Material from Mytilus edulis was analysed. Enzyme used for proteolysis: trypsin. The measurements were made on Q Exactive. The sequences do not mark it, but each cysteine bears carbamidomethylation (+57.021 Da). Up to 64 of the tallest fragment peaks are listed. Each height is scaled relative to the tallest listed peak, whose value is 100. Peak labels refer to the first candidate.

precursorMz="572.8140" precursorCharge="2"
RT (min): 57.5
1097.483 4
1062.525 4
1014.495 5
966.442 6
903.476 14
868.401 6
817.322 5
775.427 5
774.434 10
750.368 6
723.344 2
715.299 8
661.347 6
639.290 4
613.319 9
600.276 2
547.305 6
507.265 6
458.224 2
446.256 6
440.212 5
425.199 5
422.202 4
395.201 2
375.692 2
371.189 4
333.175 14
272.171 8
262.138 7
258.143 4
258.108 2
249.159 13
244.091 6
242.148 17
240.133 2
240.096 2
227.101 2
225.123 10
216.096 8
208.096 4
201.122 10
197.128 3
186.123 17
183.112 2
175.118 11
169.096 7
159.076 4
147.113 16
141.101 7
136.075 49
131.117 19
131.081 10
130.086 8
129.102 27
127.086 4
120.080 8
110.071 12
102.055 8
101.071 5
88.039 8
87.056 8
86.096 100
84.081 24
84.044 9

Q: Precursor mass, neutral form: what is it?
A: From (m/z − 1.00728) × 2 we get 1143.613 Da.

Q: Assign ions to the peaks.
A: 147.113 [y1 +K]; 262.138 [y2 +D]; 333.175 [y3 +A]; 446.256 [y4 +I]; 547.305 [y5 +T]; 661.347 [y6 +N]; 774.434 [y7 +L]; 903.476 [y8 +E]; 242.148 [b2 +LQ]; 371.189 [b3 +E]; 129.102 [y1-H2O]; 130.086 [y1-NH3]; 1014.495 [y9-NH3]; 507.265 [y9-H2O²⁺]; 225.123 [b2-NH3]; 458.224 [internal ELNT]; 84.044 [immonium E-H2O]; 84.081 [immonium K-NH3]; 86.096 [immonium L/I]; 87.056 [immonium N]; 88.039 [immonium D]; 101.071 [immonium Q]; 102.055 [immonium E]

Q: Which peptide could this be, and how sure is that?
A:
* LQELNTIADK	0.99

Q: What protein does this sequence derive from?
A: SPTA (MEDL_68691, A0A8S3VPY6), residues 1166 to 1175.